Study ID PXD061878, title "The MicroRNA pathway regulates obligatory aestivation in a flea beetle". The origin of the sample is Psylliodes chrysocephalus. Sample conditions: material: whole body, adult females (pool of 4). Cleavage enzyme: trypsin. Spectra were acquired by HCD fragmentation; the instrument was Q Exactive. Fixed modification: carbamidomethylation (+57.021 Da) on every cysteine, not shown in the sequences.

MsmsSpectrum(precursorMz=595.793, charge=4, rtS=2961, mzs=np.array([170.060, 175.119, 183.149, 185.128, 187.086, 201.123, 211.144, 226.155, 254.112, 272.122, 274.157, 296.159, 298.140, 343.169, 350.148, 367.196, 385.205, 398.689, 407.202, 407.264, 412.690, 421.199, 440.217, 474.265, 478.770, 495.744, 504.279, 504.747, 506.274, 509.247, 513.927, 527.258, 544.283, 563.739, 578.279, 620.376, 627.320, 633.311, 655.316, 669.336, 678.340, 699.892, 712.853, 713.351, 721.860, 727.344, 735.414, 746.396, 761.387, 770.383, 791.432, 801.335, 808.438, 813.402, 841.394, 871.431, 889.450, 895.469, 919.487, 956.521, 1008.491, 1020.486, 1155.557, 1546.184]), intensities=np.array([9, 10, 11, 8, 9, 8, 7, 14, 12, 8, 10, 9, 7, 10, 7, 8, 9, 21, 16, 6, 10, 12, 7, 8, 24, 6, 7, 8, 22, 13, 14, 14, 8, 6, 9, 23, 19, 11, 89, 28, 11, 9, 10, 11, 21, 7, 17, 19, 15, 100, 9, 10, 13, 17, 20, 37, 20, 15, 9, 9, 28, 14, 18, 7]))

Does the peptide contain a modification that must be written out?
None.

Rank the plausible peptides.
GREPSQWPSSIFHTTYPFSR (high, 99%)

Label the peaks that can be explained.
ion	m/z
y1	175.119
y4	506.274
y5	669.336
y6	770.383
y7	871.431
y8	1008.491
y8 2+	504.747
y9	1155.557
y9 2+	578.279
y11 2+	678.340
y12 2+	721.860
y13 3+	513.927
b3	343.169
b5	527.258
b6	655.316
b7	841.394
b7 2+	421.199
y8-H2O 2+	495.744
y12-H2O 2+	712.853
y12-NH3 2+	713.351
y13-H2O 2+	761.387
b5-H2O	509.247
b7-NH3 2+	412.690
a6	627.320
a7	813.402
int SI	201.123
int PSS-H2O	254.112
int PSS	272.122
int PSSI	385.205

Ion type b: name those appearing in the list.
b3, b5, b6 and b7.